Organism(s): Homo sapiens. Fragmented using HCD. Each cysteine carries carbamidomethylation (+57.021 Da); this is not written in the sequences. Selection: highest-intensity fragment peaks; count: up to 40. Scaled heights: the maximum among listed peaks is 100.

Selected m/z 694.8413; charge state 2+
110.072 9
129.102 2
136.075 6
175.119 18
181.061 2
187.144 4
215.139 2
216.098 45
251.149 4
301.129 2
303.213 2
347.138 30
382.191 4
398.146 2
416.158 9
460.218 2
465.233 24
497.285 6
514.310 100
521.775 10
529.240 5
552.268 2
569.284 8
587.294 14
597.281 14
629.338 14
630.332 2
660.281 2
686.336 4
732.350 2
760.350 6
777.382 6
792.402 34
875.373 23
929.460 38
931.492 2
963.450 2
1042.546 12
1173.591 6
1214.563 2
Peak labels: y1 +R = 175.119 | y2 +K = 303.213 | y4 +PN = 514.310 | y5 +D = 629.338 | y6 +Y = 792.402 | y7 +H = 929.460 | y7(2+) = 465.233 | y8 +L = 1042.546 | y8(2+) = 521.775 | y9 +M = 1173.591 | y9(2+) = 587.294 | b2 +SQ = 216.098 | b3 +M = 347.138 | b4 +L = 460.218 | b5 +H = 597.281 | b6 +Y = 760.350 | b7 +D = 875.373 | b10 +PNK = 1214.563 | y4-17 = 497.285 | a5 = 569.284 | a6 = 732.350 | int(LH) = 251.149 | int(HY) = 301.129 | int(MLH) = 382.191 | int(HYD) = 416.158 | int(LHYD) = 529.240 | Imm-H = 110.072 | Imm-Y = 136.075
Ranked matches:
- SQMLHYDPNKR (99%)
Modified residues: none
Formula: C59H93N19O18S
Error: +1.0 ppm
Intensity explained: 94%
Protein: Cyclin-dependent kinase 2 (CDK2, P24941)
Protein positions: 264-274
Precursor neutral mass: 1387.668 Da
Order taken from the database: S1-Q2, P8-N9